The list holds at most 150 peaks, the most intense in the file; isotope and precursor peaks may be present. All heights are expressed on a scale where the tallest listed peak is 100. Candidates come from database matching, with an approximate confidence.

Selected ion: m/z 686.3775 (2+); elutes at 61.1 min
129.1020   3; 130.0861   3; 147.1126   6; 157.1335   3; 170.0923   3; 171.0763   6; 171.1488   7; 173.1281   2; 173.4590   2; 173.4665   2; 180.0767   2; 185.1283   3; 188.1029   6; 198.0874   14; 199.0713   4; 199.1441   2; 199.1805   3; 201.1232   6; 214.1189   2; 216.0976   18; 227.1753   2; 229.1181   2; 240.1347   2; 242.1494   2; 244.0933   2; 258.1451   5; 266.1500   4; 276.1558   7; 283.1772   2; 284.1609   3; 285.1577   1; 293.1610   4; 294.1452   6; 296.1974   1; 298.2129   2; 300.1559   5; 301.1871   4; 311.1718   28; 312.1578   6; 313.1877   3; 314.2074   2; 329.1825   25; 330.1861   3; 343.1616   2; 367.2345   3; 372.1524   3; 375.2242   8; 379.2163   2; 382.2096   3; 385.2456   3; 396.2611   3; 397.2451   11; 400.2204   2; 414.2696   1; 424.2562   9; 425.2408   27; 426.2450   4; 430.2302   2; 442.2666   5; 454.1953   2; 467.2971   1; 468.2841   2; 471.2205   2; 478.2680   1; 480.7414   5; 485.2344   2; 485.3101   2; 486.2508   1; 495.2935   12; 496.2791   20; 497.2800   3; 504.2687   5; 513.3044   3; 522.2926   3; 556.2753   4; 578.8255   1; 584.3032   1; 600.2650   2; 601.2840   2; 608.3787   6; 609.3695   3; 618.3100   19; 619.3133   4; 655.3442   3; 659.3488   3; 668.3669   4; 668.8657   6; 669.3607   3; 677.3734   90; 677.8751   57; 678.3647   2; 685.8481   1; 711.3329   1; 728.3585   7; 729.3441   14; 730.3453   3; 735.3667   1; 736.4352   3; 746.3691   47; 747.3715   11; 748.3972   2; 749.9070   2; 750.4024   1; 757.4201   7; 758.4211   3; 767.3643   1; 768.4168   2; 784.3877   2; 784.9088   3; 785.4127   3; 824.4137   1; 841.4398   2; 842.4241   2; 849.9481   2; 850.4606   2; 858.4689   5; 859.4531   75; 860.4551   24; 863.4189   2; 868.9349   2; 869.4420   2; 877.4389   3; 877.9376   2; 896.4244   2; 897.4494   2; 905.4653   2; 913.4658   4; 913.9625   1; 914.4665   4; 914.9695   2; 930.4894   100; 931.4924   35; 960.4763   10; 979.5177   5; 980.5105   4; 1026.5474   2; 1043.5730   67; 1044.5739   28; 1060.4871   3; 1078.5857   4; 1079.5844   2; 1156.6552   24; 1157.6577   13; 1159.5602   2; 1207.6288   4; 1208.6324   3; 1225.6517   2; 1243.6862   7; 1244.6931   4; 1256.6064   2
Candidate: QSILAIQNEVEK
Reliability: confident
Mods: none | Matched intensity: 82% | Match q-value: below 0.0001 | From protein: Actinin alpha 2 (ACTN2, A0A8D1QD64) | Measured neutral mass: 1370.740 Da | Order not shown by the fragments: none
Assignments: y1 (147.1126) | y2 (276.1558) | y3 (375.2242) | y4 (504.2687) | y5 (618.3100) | y6 (746.3691) | y7 (859.4531) | y7^2 (430.2302) | y8 (930.4894) | y9 (1043.5730) | y9^2 (522.2926) | y10 (1156.6552) | y11 (1243.6862) | b2 (216.0976) | b3 (329.1825) | b4 (442.2666) | b5 (513.3044) | b11 (1225.6517) | y1-H2O (129.1020) | y1-NH3 (130.0861) | y2-H2O (258.1451) | y5-NH3 (601.2840) | y6-H2O (728.3585) | y6-NH3 (729.3441) | y7-H2O (841.4398) | y7-NH3 (842.4241) | y8-NH3 (913.4658) | y9-NH3 (1026.5474) | b2-H2O (198.0874) | b2-NH3 (199.0713) | b3-H2O (311.1718) | b3-NH3 (312.1578) | b4-H2O (424.2562) | b4-NH3 (425.2408) | b5-H2O (495.2935) | b5-NH3 (496.2791) | b6-H2O (608.3787) | b7-H2O (736.4352) | b9-H2O (979.5177) | b10-H2O (1078.5857) | b11-H2O (1207.6288) | a2 (188.1029) | a3 (301.1871) | a4 (414.2696) | a5 (485.3101) | parent-H2O^2 (677.3734) | internal-LA-CO (157.1335) | internal-SI-CO (173.1281) | internal-LA (185.1283) | internal-IL-CO (199.1805) | internal-SI (201.1232) | internal-IL (227.1753) | internal-EV (229.1181) | internal-IQ (242.1494) | internal-NE (244.0933) | internal-SIL-H2O (296.1974) | internal-ILA (298.2129) | internal-AIQ (313.1877) | internal-SIL (314.2074) | internal-NEV (343.1616) | internal-QNE (372.1524) | internal-SILA (385.2456) | internal-QNEV (471.2205) | internal-IQNE (485.2344) | b3 M+1 (330.1861) | b4-NH3 M+1 (426.2450) | b5-NH3 M+1 (497.2800) | y5 M+1 (619.3133) | parent-H2O^2 M+1 (677.8751) | y6-NH3 M+1 (730.3453) | y6 M+1 (747.3715) | y7 M+1 (860.4551) | y8-NH3 M+1 (914.4665) | y8 M+1 (931.4924) | y9 M+1 (1044.5739) | b10-H2O M+1 (1079.5844) | y10 M+1 (1157.6577) | b11-H2O M+1 (1208.6324) | y11 M+1 (1244.6931)

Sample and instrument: In terms of species, the sample is from Sus scrofa. Sample conditions: material: vocal fold; treatment: native (not decellularized). Cleaved with trypsin. Instrument: Orbitrap Fusion.